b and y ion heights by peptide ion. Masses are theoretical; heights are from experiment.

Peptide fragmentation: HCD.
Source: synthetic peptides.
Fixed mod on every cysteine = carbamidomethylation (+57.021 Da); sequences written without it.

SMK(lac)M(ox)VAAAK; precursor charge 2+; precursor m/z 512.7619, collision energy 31
806.444, 100 = y7
403.726, 60 = y7++
606.328, 59 = y6
147.113, 41 = y1
289.187, 37 = y3
360.224, 37 = y4
218.150, 36 = y2
419.196, 35 = b3
459.293, 34 = y5
219.080, 31 = b2
469.246, 24 = y8++
566.231, 10 = b4
736.337, 3 = b6
665.300, 3 = b5
937.485, 2 = y8
807.374, 1 = b7
368.672, 1 = b6++
878.411, 1 = b8

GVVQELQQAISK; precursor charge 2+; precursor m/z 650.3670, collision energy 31
157.097, 100 = b2
147.113, 51 = y1
234.145, 37 = y2
916.510, 33 = y8
674.383, 29 = y6
546.325, 24 = y5
1044.568, 24 = y9
347.229, 22 = y3
787.467, 20 = y7
522.788, 19 = y9++
418.266, 19 = y4
256.166, 18 = b3
572.322, 12 = y10++
1143.637, 12 = y10
384.224, 5 = b4
1066.589, 4 = b10
882.468, 2 = b8

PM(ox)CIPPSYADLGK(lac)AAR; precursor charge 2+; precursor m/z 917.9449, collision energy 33
1317.680, 100 = y12
245.095, 17 = b2
659.344, 13 = y12++
687.415, 12 = y6
1220.627, 11 = y11
1123.574, 5 = y10
175.119, 4 = y1
1430.764, 3 = y13
1036.542, 2 = y9
802.442, 2 = y7
873.479, 2 = y8
574.331, 2 = y5
610.817, 1 = y11++
246.156, 1 = y2
615.263, 1 = b5

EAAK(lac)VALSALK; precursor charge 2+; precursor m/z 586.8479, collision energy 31
701.456, 100 = y7
602.387, 85 = y6
201.087, 26 = b2
531.350, 23 = y5
418.266, 23 = y4
901.572, 23 = y8
972.609, 20 = y9
147.113, 18 = y1
451.289, 11 = y8++
472.240, 11 = b4
272.124, 10 = b3
331.234, 10 = y3
260.197, 10 = y2
457.253, 4 = b9++
486.808, 3 = y9++
571.309, 2 = b5
842.462, 1 = b8
913.499, 1 = b9
1026.583, 1 = b10
522.327, 1 = y10++

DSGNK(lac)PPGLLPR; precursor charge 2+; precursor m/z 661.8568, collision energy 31
749.467, 100 = y7
574.247, 23 = b5
652.414, 22 = y6
375.237, 16 = y7++
272.172, 15 = y2
374.131, 13 = b4
949.583, 6 = y8
385.256, 6 = y3
175.119, 6 = y1
203.066, 5 = b2
475.295, 2 = y8++
555.361, 2 = y5
326.711, 2 = y6++
260.088, 1 = b3
498.340, 1 = y4
1120.647, 1 = y10
1063.626, 1 = y9
938.458, 1 = b9
768.352, 1 = b7
1051.542, 1 = b10
671.299, 1 = b6
604.343, 1 = y11++
560.827, 1 = y10++
1148.595, 1 = b11
825.374, 1 = b8

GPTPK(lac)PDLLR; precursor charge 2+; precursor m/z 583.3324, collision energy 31
455.771, 100 = y7++
910.536, 96 = y7
613.367, 69 = y5
155.081, 60 = b2
175.119, 52 = y1
256.129, 34 = b3
1011.583, 24 = y8
813.483, 12 = y6
553.298, 9 = b5
401.287, 9 = y3
506.295, 8 = y8++
288.203, 7 = y2
554.822, 6 = y9++
325.679, 3 = b6++
496.277, 3 = b9++
650.351, 1 = b6